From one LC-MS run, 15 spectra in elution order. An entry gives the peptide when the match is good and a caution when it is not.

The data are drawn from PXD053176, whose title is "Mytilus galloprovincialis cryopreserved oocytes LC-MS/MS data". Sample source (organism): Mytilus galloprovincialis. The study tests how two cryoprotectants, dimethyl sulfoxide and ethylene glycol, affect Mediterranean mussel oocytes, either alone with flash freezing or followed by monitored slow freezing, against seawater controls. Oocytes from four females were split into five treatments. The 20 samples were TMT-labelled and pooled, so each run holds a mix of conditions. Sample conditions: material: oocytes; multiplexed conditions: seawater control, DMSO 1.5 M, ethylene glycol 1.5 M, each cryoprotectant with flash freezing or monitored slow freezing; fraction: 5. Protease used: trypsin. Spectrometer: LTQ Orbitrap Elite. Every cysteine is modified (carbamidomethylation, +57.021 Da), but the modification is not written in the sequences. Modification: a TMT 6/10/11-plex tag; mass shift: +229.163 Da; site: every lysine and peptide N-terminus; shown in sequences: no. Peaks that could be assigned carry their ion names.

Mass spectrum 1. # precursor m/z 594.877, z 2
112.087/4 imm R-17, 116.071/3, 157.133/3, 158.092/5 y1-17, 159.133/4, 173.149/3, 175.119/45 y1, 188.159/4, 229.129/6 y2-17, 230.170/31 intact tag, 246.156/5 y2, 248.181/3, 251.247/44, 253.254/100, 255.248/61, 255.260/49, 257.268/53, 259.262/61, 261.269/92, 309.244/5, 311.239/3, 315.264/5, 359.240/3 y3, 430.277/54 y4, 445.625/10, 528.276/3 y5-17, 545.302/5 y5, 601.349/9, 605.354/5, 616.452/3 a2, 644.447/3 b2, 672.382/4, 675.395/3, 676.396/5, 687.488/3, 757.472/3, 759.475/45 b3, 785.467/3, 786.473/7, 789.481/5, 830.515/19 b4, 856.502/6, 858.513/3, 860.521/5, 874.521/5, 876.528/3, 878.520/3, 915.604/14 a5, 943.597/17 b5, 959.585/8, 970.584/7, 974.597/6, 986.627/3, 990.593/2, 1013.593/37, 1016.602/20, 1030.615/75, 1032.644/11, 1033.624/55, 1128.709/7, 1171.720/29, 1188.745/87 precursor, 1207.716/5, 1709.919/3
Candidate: GKDALAR (secure)
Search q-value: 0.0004
From protein: Large ribosomal subunit protein uL13 (MGAL_10B071448, A0A8B6G7J5)
Location: 96-102

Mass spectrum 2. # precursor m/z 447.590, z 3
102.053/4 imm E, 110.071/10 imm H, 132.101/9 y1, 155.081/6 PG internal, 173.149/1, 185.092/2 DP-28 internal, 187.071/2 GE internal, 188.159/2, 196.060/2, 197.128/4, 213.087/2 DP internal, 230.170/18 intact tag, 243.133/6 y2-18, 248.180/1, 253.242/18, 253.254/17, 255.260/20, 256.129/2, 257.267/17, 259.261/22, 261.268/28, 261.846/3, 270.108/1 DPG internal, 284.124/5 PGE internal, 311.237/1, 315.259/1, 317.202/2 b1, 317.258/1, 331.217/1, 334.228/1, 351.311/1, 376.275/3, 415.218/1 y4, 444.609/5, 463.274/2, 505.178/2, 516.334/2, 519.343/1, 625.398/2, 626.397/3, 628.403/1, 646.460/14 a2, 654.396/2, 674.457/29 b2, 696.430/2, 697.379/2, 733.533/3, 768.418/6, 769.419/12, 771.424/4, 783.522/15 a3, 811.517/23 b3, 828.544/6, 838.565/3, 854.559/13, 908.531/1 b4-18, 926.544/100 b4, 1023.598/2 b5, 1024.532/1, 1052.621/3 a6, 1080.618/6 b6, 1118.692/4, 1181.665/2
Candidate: SKHDPGEL (secure)
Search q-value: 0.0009
From protein: Hypoxia up-regulated protein 1 (MGAL_10B092176B, A0A8B6D5X1)
Location: 382-389

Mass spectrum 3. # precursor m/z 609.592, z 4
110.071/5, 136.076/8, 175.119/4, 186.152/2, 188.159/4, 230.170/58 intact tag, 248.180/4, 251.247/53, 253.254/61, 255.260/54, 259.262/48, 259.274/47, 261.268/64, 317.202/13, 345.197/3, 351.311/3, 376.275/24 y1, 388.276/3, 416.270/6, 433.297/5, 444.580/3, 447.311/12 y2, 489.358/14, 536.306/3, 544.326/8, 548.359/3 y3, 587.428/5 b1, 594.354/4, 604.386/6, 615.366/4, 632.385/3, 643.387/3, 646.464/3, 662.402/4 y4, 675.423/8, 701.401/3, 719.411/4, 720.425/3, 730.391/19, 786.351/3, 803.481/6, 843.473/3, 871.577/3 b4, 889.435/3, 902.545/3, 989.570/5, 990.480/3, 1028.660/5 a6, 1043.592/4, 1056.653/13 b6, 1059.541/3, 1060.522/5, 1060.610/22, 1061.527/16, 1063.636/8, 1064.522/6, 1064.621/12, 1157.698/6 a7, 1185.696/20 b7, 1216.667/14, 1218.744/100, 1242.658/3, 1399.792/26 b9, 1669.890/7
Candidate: KVQGGQEVDINM[Oxidation]NTAK (probable)
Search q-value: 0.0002
From protein: Hemicentin (MGAL_10B047027, A0A8B6FU41)
Location: 776-791

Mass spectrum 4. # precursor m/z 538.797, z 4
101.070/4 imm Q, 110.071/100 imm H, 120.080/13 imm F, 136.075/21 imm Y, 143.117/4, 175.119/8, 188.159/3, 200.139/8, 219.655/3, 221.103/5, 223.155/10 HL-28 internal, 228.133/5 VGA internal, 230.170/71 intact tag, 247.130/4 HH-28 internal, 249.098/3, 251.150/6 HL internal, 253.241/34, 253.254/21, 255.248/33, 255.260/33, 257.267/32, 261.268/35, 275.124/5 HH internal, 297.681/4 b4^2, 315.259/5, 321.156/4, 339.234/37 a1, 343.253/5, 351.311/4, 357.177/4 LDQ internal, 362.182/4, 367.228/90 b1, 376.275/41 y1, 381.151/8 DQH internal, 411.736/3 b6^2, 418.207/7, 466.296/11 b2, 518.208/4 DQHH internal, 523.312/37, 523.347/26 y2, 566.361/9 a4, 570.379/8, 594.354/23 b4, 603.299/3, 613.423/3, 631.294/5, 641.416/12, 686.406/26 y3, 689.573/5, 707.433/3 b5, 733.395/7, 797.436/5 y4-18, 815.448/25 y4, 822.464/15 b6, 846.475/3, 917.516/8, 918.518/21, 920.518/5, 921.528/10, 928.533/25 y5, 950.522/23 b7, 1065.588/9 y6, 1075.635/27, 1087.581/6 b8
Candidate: HVGALDQHHLEYFK (secure)
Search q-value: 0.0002
From protein: Carnitine O-palmitoyltransferase 2 (MGAL_10B052332, A0A8B6EIF1)
Location: 449-462

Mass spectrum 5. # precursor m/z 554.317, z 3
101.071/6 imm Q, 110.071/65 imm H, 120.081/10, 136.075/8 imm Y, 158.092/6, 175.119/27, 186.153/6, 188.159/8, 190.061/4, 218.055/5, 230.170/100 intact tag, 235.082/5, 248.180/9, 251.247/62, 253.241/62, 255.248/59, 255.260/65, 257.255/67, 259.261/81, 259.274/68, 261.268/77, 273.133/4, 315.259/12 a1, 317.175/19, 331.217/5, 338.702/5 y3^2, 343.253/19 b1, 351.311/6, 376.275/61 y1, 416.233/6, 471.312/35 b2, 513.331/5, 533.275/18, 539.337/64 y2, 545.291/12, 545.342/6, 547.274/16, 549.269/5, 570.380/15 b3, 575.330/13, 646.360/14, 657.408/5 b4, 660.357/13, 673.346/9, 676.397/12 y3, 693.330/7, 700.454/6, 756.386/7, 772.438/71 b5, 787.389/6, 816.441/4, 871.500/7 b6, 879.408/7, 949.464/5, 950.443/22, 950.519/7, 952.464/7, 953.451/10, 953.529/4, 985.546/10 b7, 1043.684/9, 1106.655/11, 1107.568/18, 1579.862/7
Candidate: LQVSDVNHYK (secure)
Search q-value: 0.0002
From protein: Uncharacterized protein (MGAL_10B022346, A0A8B6ETT5)
Location: 74-83

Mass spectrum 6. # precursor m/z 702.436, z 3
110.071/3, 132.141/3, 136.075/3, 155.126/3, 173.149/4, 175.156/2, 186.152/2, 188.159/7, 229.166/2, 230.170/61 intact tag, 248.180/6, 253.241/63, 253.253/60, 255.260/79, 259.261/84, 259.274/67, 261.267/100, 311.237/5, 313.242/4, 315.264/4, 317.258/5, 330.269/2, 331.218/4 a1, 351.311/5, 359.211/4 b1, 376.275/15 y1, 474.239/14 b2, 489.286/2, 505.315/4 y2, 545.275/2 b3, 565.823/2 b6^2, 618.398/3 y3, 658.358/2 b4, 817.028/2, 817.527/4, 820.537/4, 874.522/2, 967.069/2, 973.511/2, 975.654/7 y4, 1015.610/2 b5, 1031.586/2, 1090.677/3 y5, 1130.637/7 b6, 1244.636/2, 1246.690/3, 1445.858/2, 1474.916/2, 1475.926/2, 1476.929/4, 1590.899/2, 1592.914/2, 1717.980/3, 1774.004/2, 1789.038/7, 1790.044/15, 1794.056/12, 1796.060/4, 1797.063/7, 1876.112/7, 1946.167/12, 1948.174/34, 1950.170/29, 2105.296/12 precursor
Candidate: EDALKDKIEK (probable)
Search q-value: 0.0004

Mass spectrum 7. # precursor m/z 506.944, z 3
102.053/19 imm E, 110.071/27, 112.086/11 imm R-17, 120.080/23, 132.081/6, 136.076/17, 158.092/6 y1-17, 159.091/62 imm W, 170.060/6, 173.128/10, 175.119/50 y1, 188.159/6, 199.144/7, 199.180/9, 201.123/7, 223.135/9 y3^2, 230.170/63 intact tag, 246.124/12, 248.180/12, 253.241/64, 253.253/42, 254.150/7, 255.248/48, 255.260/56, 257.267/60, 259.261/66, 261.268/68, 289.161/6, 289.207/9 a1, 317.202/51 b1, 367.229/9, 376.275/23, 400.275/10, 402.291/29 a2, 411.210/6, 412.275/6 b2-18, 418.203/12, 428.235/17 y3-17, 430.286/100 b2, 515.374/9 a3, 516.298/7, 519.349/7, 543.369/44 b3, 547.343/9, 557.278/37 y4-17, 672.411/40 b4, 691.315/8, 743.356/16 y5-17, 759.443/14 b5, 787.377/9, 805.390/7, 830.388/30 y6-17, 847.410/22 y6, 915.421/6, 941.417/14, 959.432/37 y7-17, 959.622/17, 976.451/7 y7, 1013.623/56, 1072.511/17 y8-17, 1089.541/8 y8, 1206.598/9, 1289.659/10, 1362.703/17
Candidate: SLIESWENRR (secure)
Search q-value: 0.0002
From protein: Small subunit ribosomal protein S27 (MGAL_10B079968, A0A8B6C2W0)
Location: 386-395

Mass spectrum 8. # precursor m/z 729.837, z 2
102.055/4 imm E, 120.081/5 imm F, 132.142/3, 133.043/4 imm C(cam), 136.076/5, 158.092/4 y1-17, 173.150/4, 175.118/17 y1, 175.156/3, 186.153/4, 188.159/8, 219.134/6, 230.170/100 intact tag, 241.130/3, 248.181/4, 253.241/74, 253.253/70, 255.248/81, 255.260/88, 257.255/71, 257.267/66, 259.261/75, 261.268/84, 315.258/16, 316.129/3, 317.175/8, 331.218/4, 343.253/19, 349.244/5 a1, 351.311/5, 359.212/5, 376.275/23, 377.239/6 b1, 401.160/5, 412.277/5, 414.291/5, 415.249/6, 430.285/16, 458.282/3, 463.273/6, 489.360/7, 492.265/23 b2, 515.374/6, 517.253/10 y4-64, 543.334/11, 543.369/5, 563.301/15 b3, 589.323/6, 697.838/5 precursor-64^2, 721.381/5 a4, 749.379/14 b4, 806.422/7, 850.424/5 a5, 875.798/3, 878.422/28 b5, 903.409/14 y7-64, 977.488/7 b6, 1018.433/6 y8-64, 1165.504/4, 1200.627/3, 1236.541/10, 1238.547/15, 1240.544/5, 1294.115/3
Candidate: FDAWEVCM[Oxidation]R (probable)
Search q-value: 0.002

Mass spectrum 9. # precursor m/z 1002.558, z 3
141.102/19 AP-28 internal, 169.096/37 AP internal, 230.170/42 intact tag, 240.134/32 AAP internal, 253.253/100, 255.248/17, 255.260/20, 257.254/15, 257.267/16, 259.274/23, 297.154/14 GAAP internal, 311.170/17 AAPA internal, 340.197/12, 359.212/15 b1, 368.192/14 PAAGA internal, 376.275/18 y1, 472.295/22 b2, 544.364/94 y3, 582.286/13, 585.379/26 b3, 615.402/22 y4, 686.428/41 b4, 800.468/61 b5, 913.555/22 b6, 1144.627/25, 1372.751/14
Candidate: ELITNISSGVGAAPAAGAPAAAAEAAPAK (probable)
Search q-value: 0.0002
From protein: Large ribosomal subunit protein P1 (p1, B6ZCB0)
Location: 58-86

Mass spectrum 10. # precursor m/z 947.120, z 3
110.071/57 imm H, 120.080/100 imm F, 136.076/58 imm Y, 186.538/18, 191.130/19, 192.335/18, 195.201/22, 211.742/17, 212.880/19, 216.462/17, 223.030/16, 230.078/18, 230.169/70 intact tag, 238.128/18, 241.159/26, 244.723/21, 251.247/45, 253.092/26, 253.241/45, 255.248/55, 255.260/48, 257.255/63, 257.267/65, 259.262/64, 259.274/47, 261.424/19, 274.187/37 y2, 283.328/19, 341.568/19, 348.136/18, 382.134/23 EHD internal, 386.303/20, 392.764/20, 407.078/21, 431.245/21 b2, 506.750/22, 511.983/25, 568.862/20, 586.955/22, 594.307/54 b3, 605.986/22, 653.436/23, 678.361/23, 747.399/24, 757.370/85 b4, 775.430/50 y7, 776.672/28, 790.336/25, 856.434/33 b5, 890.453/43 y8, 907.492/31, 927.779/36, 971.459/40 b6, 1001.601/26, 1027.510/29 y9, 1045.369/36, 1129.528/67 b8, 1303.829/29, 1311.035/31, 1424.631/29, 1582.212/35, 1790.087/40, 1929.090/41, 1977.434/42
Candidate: NSYYVDTGFMYLEHDLTTGEVR (probable)
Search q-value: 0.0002
From protein: Uncharacterized protein (MGAL_10B021717, A0A8B6FP69)
Location: 16-37

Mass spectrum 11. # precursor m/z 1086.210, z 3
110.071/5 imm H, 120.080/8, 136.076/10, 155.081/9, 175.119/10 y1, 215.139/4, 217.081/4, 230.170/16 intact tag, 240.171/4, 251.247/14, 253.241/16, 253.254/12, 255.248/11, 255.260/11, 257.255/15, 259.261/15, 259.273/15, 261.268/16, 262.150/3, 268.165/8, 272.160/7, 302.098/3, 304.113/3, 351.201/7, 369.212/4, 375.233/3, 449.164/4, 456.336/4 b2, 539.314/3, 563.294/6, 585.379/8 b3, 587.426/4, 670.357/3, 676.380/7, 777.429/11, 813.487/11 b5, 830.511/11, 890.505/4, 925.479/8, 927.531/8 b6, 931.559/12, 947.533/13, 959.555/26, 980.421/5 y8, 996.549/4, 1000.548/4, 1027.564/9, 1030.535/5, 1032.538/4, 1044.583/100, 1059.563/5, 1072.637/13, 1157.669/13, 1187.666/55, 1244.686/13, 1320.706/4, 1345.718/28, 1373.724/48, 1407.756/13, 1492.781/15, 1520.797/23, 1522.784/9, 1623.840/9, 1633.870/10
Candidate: ILELDNCPLITDASLEHLMGCQSLER (uncertain)

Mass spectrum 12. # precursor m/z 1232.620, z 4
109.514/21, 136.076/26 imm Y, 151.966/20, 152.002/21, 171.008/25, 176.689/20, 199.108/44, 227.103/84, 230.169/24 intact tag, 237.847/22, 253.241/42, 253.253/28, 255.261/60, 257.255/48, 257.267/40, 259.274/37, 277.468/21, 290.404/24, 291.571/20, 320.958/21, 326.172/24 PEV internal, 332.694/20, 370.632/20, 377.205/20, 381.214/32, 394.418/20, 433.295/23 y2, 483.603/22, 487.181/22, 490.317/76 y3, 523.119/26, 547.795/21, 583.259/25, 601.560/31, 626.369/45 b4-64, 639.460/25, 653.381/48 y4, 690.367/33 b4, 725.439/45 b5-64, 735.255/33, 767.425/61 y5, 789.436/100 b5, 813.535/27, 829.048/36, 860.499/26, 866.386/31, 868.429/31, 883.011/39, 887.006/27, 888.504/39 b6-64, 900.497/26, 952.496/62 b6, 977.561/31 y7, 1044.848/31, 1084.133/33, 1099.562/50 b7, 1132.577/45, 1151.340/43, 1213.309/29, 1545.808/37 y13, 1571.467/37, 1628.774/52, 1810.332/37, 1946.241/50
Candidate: EM[Oxidation]ALVYFPSPEIDIDRPAMYPFTPEVQPEASPSPLNYGGK (probable)
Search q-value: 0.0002
From protein: Tyr recombinase domain-containing protein (MGAL_10B093251, A0A8B6HSQ9)
Location: 191-230

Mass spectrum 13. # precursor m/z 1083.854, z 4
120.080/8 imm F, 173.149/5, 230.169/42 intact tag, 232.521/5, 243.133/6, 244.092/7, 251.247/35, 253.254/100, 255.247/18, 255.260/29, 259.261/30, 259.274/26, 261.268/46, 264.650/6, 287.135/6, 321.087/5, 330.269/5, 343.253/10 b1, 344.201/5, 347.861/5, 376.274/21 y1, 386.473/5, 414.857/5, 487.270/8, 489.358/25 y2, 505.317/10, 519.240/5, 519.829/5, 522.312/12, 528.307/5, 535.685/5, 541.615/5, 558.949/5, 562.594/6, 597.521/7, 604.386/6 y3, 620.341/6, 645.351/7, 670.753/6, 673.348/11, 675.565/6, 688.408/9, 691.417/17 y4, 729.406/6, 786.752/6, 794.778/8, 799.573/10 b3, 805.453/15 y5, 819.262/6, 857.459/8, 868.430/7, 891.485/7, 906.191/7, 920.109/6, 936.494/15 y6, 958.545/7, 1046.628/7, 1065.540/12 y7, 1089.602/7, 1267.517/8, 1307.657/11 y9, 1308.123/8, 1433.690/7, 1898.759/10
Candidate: IVKPQGEKPDEFEQSISQALLELEMNSDLK (probable)
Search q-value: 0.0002
From protein: 40S ribosomal protein S7 (MGAL_10B002301, A0A8B6BRR2)
Location: 8-37

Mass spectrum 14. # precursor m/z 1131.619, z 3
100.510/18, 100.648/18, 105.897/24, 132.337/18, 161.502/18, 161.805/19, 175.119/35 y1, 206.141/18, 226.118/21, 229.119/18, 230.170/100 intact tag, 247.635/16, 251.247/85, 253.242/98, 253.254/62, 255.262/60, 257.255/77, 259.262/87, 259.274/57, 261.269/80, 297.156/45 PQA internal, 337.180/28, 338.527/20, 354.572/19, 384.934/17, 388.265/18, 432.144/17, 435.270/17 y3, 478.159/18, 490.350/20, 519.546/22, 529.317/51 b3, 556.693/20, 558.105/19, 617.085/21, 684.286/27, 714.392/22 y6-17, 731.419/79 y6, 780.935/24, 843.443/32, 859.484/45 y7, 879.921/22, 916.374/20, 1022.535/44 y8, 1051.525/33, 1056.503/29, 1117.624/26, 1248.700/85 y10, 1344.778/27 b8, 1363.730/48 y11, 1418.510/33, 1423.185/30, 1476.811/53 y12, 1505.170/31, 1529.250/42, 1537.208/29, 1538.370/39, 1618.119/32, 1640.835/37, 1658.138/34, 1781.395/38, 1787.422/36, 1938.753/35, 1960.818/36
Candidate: ALDKDTLEQSEEVLDIIYQPQAIFR (probable)
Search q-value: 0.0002

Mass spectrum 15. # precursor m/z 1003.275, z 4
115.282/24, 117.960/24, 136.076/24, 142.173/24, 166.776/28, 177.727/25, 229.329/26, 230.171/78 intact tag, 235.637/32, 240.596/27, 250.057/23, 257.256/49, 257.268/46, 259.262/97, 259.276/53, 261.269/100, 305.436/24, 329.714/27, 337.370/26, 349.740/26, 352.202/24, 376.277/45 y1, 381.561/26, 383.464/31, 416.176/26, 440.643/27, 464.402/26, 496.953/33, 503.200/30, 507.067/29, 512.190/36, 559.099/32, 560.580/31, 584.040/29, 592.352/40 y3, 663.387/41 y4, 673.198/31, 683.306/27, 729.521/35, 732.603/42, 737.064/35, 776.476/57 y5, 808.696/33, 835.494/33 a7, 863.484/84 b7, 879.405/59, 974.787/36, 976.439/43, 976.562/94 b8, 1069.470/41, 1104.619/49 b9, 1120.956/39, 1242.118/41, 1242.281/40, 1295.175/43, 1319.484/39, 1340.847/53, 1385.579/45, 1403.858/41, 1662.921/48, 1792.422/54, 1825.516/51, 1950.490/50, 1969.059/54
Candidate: GTGIFSAIQENSLLVDSSTIDPAASQEMAAIASEK (uncertain)